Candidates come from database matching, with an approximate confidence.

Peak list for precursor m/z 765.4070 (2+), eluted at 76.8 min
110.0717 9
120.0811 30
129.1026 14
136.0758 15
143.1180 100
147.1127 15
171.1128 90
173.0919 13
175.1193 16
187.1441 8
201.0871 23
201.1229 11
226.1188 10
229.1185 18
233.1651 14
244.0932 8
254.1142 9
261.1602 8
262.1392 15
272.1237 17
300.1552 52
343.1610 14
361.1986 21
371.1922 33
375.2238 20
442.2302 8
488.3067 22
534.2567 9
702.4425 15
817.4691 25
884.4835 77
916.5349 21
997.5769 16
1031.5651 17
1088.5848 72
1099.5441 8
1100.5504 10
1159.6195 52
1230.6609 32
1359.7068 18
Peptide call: AVEAAGDVDTLLLDK (99%)
Modified residues: none
Formula: C66H112N16O25
Theoretical neutral mass: 1528.7985 Da
Intensity explained: 75%
Precursor neutral mass: 1528.799 Da
Order not shown by the fragments: A1-V2, T10-L11
Peak annotations: 129.1026 -> y1-H2O+ | 143.1180 -> a2+ | 147.1127 -> y1+ | 171.1128 -> b2+ | 173.0919 -> internal EA-CO | 201.0871 -> internal EA | 201.1229 -> internal VE-CO | 229.1185 -> internal VE | 244.0932 -> internal AGD | 254.1142 -> internal EAA-H2O | 262.1392 -> y2+ | 272.1237 -> internal EAA | 300.1552 -> b3+ | 343.1610 -> internal AGDV | 371.1922 -> b4+ | 375.2238 -> y3+ | 442.2302 -> b5+ | 488.3067 -> y4+ | 702.4425 -> y6+ | 817.4691 -> y7+ | 916.5349 -> y8+ | 1031.5651 -> y9+ | 1088.5848 -> y10+ | 1159.6195 -> y11+ | 1230.6609 -> y12+ | 1359.7068 -> y13+

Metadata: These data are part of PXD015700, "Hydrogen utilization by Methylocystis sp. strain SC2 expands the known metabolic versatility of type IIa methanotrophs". Organism(s): Methylocystis hydrogenophila. Cleavage enzyme: trypsin. Instrument used: Q Exactive.